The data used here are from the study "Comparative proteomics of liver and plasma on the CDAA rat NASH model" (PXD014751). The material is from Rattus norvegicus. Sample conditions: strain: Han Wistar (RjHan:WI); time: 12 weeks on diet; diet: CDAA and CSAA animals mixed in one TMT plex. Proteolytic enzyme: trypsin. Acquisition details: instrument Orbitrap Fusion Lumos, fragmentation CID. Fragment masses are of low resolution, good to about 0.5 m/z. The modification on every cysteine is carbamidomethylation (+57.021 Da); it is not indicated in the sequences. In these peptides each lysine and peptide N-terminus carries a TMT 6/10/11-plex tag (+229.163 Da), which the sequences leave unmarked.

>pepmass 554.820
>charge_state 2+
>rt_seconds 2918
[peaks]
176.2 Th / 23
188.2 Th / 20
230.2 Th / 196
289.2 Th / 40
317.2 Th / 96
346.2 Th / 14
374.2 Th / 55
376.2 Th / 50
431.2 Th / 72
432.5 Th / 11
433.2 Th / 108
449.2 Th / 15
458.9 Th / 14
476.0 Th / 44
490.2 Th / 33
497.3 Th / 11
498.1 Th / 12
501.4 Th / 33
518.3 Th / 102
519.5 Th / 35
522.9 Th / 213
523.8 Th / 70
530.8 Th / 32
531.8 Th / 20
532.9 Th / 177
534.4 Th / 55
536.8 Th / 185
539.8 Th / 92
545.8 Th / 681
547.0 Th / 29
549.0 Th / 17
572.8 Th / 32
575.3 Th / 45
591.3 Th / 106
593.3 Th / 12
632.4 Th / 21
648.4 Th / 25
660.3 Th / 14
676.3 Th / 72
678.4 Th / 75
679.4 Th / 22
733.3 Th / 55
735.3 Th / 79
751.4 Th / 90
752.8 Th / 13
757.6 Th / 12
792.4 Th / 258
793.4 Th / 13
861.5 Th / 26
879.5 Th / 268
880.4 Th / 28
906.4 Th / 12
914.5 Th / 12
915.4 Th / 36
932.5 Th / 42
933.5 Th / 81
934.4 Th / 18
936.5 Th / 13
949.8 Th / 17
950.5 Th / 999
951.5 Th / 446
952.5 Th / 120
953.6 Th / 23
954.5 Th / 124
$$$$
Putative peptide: SGGSGTGK (confidence 99%)
Monoisotopic mass: 1107.6290 Da; Intensity explained: 35%; Backbone bonds with an ion: 7 of 7; Protein match: Prefoldin subunit 2 (Pfdn2, B0BN18); Location: 11-18; Species: Rattus norvegicus; Neutral mass: 1107.625 Da
Annotation:
289.2,a1
317.2,b1
374.2,b2
376.2,y1
431.2,b3
433.2,y2
518.3,b4
519.5,b4 iso1
534.4,y3
545.8,p-H2O++
575.3,b5
591.3,y4
648.4,a6
676.3,b6
678.4,y5
679.4,y5 iso1
733.3,b7
735.3,y6
792.4,y7
793.4,y7 iso1